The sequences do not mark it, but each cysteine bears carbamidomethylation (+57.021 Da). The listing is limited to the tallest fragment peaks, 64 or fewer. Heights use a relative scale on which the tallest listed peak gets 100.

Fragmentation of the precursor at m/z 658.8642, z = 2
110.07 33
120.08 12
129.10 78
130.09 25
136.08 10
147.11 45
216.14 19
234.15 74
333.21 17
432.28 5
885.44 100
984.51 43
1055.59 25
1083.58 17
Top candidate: RVLNTEGDVVSK, very likely
Modifications: none
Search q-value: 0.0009
Source protein: Sulfhydryl oxidase (QSOX1, A0A9L0S1K0)
Residues: 225-236
Species: Equus caballus
Order not fixed by the main ion series: R1-D8
Interpreted peaks: 885.44 is b8 | 129.10 is y1-H2O | 234.15 is y2 | 147.11 is y1 | 984.51 is b9 | 1055.59 is a10 | 130.09 is y1-NH3 | 216.14 is y2-H2O | 1083.58 is b10 | 333.21 is y3 | 432.28 is y4

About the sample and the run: Derived from Equus caballus. Enzyme: trypsin. The measurements were made on Q Exactive.